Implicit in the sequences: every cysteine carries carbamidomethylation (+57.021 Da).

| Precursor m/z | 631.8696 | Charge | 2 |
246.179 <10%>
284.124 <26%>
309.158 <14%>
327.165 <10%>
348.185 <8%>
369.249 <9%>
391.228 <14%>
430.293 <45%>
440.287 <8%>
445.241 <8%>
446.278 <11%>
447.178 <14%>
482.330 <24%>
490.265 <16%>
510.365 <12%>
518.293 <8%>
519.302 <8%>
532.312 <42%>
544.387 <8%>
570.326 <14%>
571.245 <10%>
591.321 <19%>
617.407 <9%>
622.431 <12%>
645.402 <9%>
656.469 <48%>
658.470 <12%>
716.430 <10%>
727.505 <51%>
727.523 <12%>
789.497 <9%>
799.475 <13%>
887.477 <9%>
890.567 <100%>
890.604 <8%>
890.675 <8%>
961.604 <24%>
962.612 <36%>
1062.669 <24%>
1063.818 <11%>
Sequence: EATAYALLALVK (prob. 0.99)
PTMs: none
Elemental formula: C59H99N13O17
Explained intensity: 36%
Precursor neutral mass: 1261.725 Da
Assignments:
mz,ion
246.179,y2
284.124,b3-H2O
369.249,internal ALLA
656.469,y6
727.505,y7
890.567,y8
961.604,y9

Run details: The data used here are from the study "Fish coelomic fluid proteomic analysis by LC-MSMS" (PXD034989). Protease used: trypsin. MS/MS acquired on timsTOF Pro.